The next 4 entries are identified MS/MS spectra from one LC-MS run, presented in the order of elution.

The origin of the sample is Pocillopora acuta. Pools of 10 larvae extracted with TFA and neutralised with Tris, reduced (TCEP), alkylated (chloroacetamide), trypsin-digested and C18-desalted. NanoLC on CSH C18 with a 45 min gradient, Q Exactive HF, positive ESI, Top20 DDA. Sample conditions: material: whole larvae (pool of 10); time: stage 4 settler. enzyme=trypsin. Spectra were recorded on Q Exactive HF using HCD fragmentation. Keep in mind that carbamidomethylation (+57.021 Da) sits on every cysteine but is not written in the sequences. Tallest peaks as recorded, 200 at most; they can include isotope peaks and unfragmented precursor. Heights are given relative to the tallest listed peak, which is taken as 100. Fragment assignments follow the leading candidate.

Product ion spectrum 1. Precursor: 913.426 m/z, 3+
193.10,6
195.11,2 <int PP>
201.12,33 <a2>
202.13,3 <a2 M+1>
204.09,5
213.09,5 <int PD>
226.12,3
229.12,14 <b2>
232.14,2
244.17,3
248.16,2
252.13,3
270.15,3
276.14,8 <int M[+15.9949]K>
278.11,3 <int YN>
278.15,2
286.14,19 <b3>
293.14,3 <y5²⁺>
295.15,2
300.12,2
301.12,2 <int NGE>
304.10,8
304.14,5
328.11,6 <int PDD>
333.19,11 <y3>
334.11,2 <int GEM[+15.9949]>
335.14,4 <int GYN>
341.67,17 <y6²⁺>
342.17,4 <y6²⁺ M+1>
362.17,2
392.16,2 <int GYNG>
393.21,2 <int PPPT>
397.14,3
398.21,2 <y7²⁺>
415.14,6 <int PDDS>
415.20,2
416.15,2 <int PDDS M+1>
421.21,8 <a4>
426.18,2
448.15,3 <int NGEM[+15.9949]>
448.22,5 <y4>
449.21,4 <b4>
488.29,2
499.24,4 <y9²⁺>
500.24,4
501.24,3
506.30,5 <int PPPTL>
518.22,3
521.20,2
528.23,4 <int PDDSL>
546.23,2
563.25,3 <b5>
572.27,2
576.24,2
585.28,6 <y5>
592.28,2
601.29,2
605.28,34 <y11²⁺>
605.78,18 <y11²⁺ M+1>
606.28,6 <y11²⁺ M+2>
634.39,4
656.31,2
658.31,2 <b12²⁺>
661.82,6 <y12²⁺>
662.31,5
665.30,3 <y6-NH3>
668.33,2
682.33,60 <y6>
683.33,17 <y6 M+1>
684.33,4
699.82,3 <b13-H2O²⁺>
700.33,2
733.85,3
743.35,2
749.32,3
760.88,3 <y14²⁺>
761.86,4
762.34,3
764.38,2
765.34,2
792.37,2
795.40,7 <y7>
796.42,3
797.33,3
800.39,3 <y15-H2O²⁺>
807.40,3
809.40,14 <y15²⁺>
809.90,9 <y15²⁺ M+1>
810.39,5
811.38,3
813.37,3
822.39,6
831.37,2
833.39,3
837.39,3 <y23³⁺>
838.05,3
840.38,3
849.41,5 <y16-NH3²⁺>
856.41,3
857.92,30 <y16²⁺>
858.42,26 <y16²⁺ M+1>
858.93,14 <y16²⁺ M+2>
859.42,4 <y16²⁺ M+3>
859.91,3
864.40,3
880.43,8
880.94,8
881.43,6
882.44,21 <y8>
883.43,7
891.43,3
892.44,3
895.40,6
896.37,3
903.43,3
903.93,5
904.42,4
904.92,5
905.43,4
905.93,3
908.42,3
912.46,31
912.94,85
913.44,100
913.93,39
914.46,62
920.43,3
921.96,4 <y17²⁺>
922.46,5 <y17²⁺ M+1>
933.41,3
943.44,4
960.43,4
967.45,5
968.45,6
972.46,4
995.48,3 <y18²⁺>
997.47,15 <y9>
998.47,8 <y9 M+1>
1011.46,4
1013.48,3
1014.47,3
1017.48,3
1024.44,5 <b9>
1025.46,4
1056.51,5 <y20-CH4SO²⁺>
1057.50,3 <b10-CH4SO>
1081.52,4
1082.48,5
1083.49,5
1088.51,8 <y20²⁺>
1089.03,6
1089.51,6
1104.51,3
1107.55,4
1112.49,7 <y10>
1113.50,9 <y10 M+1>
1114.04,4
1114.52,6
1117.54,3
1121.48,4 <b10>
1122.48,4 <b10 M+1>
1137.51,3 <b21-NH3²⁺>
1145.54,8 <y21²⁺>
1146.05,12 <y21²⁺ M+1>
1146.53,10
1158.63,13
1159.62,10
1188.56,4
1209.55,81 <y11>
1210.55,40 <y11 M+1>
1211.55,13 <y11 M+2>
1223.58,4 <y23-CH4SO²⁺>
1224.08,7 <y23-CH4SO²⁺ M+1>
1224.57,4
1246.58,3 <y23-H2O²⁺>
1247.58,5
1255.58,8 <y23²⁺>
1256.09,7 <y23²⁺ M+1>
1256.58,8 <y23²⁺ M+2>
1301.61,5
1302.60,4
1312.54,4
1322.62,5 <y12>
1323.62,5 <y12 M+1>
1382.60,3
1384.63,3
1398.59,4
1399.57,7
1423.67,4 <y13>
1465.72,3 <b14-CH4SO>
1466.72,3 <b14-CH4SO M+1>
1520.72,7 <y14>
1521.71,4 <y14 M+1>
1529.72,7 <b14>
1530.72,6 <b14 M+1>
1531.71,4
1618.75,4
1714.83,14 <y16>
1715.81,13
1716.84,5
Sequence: DIGYNGEM[+15.9949]KPPPTLPDDSLPHDASR, 0.99
Calculated mass: 2737.2654 Da
Intensity explained: 52%
Bonds covered: 20 of 24
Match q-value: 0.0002
Residues whose order the peaks leave open: D1-I2, G6-E7, A23-R25

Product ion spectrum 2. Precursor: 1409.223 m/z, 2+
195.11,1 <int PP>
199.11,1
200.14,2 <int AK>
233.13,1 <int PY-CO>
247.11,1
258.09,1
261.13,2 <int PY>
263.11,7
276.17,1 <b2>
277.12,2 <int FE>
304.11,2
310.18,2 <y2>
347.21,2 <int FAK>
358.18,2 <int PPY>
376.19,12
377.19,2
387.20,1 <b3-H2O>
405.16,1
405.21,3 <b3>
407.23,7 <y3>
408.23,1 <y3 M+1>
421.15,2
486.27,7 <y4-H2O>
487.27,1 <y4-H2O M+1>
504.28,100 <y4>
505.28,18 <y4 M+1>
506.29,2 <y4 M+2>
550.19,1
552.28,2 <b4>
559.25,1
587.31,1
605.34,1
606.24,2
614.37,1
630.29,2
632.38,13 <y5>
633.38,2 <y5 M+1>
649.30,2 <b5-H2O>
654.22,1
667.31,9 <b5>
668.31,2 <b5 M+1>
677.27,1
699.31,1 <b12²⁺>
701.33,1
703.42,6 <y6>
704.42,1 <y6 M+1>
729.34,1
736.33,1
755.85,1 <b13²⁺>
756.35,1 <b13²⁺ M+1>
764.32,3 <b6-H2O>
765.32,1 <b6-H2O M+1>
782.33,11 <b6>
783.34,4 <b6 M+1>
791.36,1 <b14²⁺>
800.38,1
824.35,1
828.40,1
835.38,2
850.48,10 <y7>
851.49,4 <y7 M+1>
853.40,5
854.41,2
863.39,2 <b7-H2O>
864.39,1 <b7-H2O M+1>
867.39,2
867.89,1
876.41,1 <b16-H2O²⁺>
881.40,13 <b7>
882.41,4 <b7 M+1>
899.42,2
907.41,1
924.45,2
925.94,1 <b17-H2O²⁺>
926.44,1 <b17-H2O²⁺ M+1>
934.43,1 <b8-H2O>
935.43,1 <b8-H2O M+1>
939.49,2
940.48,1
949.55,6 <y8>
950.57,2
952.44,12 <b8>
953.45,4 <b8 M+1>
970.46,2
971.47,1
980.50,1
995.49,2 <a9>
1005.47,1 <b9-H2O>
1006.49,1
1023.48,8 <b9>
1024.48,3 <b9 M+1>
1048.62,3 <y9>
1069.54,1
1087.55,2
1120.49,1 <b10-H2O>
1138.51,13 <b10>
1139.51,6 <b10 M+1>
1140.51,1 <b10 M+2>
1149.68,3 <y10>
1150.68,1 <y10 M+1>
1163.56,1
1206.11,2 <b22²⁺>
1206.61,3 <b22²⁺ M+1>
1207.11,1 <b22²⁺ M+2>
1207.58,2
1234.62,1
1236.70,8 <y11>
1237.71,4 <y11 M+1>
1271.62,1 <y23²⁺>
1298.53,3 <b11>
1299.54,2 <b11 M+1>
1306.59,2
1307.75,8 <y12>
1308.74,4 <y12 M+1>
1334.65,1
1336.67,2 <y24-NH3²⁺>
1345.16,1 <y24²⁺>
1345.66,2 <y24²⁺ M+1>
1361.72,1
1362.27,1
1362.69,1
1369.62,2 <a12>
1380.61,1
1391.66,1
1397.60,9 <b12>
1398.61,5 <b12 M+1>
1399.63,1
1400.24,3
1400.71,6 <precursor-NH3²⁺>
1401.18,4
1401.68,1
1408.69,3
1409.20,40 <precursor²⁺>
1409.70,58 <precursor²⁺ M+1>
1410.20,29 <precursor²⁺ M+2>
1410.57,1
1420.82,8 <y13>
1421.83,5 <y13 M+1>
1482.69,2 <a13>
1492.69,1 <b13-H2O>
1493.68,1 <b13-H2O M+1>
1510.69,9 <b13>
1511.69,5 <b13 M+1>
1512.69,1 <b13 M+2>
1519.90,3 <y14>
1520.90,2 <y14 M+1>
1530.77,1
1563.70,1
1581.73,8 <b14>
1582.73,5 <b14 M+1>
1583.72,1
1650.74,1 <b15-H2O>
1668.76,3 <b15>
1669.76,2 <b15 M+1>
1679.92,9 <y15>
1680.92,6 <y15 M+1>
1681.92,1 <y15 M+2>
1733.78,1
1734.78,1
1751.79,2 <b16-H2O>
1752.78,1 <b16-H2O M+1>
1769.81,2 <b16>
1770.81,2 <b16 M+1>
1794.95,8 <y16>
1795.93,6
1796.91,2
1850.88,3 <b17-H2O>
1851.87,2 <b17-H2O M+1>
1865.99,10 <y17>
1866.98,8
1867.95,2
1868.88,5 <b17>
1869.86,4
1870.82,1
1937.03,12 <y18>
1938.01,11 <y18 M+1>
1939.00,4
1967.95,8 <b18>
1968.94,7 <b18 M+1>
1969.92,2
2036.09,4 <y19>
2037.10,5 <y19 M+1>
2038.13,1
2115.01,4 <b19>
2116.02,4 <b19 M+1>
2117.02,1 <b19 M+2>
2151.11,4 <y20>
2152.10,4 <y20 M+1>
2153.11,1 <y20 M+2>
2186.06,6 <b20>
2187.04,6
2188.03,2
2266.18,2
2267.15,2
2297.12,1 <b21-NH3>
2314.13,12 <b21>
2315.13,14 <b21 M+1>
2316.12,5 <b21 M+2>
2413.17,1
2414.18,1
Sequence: KFEFDDVAADCVLASTVVFAKPPYK, 0.90
Calculated mass: 2816.4095 Da
Intensity explained: 82%
Bonds covered: 23 of 24
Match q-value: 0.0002
Residues whose order the peaks leave open: Y24-K25

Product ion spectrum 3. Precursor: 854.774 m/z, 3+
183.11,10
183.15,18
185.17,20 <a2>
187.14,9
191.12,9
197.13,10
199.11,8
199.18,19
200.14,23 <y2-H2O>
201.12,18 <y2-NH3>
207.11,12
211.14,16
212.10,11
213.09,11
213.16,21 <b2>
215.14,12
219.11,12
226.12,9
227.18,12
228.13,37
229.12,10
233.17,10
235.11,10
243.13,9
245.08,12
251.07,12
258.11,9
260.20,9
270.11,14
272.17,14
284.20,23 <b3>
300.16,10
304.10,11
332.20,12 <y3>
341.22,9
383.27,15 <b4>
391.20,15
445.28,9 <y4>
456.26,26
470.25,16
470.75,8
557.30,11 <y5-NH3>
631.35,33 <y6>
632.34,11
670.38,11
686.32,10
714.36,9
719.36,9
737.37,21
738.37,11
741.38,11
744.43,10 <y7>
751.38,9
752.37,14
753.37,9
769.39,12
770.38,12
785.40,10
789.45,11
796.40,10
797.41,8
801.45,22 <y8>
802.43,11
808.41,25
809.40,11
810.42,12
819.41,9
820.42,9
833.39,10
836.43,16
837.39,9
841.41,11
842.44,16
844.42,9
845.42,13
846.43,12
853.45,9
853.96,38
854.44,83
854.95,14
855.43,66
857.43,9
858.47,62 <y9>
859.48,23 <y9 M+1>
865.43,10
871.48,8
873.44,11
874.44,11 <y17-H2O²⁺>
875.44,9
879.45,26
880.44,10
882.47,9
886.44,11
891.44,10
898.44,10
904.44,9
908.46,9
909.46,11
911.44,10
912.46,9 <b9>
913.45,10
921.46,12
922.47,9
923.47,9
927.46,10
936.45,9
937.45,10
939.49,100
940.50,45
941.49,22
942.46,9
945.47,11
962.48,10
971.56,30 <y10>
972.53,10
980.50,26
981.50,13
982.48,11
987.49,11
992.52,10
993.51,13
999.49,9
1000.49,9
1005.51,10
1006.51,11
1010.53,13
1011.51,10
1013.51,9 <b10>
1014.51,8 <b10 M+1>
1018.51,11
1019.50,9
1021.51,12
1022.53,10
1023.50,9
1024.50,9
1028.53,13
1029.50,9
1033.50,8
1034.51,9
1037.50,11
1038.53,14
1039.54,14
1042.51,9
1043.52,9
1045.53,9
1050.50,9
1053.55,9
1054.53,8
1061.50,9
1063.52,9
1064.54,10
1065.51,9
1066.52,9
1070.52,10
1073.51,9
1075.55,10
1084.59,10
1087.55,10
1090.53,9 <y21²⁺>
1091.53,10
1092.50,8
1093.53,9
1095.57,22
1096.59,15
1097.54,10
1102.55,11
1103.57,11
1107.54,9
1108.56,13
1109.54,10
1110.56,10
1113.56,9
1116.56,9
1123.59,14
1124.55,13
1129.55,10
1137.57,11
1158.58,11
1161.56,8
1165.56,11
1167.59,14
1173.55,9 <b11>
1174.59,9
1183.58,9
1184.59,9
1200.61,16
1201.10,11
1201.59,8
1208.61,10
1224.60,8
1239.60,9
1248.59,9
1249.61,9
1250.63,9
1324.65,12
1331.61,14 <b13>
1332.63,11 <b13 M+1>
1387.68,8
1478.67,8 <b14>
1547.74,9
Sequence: LVAVIGDEDTCTGFLLGGIGEINAK, 0.90
Calculated mass: 2561.3047 Da
Intensity explained: 16%
Bonds covered: 15 of 24
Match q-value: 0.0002
Residues whose order the peaks leave open: L1-V2, I5-D9, T12-G13, G20-E21, N23-K25

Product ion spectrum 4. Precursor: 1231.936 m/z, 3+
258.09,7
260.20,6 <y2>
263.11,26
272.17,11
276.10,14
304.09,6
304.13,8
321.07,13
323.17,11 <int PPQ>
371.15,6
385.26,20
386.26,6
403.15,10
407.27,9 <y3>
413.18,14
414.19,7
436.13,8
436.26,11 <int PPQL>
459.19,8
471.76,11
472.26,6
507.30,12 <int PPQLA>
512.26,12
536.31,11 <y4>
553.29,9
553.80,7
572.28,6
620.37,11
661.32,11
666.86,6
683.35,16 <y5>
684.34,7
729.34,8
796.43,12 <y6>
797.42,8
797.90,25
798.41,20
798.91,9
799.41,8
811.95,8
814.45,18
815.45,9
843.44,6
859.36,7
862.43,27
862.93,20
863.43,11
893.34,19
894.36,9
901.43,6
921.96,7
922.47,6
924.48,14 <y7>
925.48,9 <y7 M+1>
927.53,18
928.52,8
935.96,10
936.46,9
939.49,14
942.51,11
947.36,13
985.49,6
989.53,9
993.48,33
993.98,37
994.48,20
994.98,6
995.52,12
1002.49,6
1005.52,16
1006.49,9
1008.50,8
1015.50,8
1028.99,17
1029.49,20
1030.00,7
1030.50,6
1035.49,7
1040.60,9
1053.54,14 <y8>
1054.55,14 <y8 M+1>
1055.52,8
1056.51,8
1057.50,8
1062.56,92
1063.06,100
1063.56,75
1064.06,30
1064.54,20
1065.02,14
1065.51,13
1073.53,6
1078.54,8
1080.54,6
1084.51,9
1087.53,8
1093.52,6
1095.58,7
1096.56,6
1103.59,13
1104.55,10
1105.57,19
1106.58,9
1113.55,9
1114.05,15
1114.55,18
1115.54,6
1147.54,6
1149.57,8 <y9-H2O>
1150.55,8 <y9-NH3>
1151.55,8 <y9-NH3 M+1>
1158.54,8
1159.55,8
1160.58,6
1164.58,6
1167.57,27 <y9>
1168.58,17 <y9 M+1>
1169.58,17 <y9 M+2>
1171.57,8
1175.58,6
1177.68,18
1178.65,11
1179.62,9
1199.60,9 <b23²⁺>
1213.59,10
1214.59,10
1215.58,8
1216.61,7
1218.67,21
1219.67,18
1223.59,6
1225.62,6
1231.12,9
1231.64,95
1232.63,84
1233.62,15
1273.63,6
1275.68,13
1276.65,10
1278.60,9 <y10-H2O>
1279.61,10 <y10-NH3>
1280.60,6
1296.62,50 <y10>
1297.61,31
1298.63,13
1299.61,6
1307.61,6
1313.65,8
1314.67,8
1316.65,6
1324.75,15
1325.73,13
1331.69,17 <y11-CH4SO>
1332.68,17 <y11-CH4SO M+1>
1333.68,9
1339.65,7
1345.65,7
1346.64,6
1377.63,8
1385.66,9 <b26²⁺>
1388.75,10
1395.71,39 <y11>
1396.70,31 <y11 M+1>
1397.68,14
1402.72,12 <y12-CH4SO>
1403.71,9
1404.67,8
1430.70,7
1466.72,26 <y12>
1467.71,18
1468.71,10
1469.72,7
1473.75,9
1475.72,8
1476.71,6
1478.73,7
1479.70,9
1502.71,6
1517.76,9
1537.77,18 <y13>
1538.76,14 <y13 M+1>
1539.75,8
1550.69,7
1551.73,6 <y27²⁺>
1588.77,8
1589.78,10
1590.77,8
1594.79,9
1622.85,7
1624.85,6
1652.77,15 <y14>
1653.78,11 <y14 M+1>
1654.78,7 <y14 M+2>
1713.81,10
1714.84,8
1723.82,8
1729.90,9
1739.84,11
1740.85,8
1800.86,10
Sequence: GVPPQLAKGHQYLGGFDEFDAAVENEQLM[+15.9949]EFLK, 0.90
Calculated mass: 3692.7821 Da
Intensity explained: 20%
Bonds covered: 14 of 32
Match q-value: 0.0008
Residues whose order the peaks leave open: G1-L6, A7-F19, L32-K33